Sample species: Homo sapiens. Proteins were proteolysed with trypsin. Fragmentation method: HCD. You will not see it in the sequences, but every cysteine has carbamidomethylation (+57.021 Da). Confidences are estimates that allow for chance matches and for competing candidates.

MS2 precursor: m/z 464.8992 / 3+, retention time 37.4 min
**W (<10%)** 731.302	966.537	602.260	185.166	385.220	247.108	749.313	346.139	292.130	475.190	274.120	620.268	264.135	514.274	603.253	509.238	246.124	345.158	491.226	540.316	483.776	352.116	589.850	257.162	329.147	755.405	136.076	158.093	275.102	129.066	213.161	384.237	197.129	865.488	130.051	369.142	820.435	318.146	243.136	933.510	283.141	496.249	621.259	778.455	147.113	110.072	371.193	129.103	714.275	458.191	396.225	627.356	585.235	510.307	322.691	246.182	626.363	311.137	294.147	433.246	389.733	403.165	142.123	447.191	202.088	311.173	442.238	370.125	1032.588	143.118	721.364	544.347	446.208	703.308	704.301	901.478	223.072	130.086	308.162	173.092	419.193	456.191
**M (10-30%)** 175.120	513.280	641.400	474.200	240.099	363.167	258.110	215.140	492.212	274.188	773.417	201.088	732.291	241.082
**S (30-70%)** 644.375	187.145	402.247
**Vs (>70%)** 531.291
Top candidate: QYAEQELEQVR
How sure: 99%
Also possible: none
Modifications: none
Calculated mass: 1391.6681 Da
Error: +5.5 ppm
Explained intensity: 64%
Backbone bonds with an ion: 9 of 10
Stretches of unproven order: Q1-Y2
Ion assignments: 175.120 [y_1]; 274.188 [y_2]; 402.247 [y_3]; 531.291 [y_4]; 644.375 [y_5]; 322.691 [y_5++]; 773.417 [y_6]; 901.478 [y_7]; 292.130 [b_2]; 363.167 [b_3]; 492.212 [b_4]; 620.268 [b_5]; 749.313 [b_6]; 158.093 [y_1-NH3]; 257.162 [y_2-NH3]; 384.237 [y_3-H2O]; 385.220 [y_3-NH3]; 513.280 [y_4-H2O]; 626.363 [y_5-H2O]; 755.405 [y_6-H2O]; 442.238 [y_7-H2O++]; 274.120 [b_2-H2O]; 275.102 [b_2-NH3]; 345.158 [b_3-H2O]; 346.139 [b_3-NH3]; 474.200 [b_4-H2O]; 602.260 [b_5-H2O]; 731.302 [b_6-H2O]; 732.291 [b_6-NH3]; 264.135 [a_2]; 173.092 [int AE-CO]; 201.088 [int AE]; 215.140 [int EL-CO]; 240.099 [int EQ-H2O]; 243.136 [int EL]; 258.110 [int EQ]; 311.137 [int AEQ-H2O]; 329.147 [int AEQ]; 371.193 [int QEL]; 458.191 [int AEQE]; 136.076 [Imm-Y]